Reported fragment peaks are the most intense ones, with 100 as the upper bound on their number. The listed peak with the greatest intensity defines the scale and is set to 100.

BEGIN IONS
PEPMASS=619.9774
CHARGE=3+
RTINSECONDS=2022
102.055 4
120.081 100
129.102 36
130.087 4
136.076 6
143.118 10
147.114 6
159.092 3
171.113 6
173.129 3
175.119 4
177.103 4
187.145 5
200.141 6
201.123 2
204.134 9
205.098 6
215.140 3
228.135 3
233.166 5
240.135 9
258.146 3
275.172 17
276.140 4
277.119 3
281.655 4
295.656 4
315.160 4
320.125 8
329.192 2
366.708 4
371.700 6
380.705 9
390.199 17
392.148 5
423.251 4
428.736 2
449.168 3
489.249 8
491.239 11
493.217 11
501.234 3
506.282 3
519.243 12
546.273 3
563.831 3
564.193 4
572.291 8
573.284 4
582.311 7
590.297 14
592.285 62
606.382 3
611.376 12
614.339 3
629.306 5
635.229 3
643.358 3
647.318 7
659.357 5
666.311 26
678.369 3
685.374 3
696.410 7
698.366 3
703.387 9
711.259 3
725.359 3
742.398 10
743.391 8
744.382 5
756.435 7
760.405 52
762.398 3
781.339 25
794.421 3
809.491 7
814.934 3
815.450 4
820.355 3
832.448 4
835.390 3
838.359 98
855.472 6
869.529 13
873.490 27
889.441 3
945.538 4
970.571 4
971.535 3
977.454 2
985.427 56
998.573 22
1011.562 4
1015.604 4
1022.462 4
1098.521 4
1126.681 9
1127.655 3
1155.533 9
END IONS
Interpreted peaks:
mz,ion
147.114,y1 +K
204.134,y2 +G
275.172,y3 +A
390.199,y4 +D
519.243,y5 +E
666.311,y6 +F
781.339,y7 +D
838.359,y8 +G
985.427,y9 +F
493.217,y9++
1098.521,y10 +L
1155.533,y11 +G
276.140,b2 +M[+15.9949]K
489.249,b4 +NV
590.297,b5 +T
295.656,b5++
703.387,b6 +I
760.405,b7 +G
380.705,b7++
873.490,b8 +L
129.102,y1-H2O
130.087,y1-NH3
258.146,y3-NH3
501.234,y5-H2O
820.355,y8-H2O
572.291,b5-H2O
685.374,b6-H2O
696.410,b7-CH4SO
742.398,b7-H2O
371.700,b7-H2O++
809.491,b8-CH4SO
855.472,b8-H2O
428.736,b8-NH3++
143.118,internal-IG-CO
171.113,internal-IG
173.129,internal-VT-CO
177.103,internal-FG-CO
187.145,internal-TI-CO
201.123,internal-VT
205.098,internal-FG
215.140,internal-TI
277.119,internal-FE
320.125,internal-FGD
392.148,internal-DFE
449.168,internal-GDFE
102.055,immonium E
120.081,immonium F
Proposed sequence: M[+15.9949]KNVTIGLFGDFEDAGK
P(correct): 0.99
Formula: C82H128N20O27S; Theoretical neutral mass: 1856.8979 Da; Precursor error: +6.7 ppm; Intensity explained: 68%; Backbone bonds with an ion: 14 of 16; Residues the ladder does not order: M1-K2, N3-V4

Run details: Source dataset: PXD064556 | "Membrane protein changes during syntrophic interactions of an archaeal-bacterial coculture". The study covers Nitratidesulfovibrio vulgaris str. Hildenborough and Methanococcus maripaludis S2. Conditions of this sample: treatment: monoculture; material: whole cells; medium: CCMA medium, anaerobic, 37 °C; time: stationary phase. For digestion, trypsin was used. For these measurements the instrument was Orbitrap Exploris 480 and fragmentation was done by HCD.